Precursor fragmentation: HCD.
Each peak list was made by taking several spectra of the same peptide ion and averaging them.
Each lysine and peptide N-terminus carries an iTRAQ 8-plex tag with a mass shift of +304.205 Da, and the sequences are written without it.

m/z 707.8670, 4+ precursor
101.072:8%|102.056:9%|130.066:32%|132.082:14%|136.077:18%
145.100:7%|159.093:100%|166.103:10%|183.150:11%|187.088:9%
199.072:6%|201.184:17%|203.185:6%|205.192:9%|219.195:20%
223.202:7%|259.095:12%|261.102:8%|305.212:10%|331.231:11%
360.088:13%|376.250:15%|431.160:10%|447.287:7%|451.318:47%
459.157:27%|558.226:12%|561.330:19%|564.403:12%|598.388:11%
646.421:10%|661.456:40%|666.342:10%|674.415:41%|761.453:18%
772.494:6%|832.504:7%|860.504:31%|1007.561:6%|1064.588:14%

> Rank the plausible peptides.
AAGGLWFGWSGETGNEDQPLK [very high, 99%]

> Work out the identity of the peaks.
101.072 (imm(Q)), 102.056 (imm(E)), 159.093 (imm(W)), 305.212 (tag ion), 331.231 (y3^2), 376.250 (b1), 447.287 (b2), 451.318 (y1), 561.330 (b4), 564.403 (y2), 646.421 (a5), 661.456 (y3), 674.415 (b5), 772.494 (y4-NH3), 1007.561 (b7), 1064.588 (b8)

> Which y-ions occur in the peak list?
y1, y2 and y3.

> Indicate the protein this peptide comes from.
Trehalose-6-phosphate synthase (otsA, P31677), residues 34 to 54.

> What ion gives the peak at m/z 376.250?
m/z 376.250 is labelled b1, which refers to the first residue (A), charge 1+.

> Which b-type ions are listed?
b1, b2, b4, b5, b7 and b8.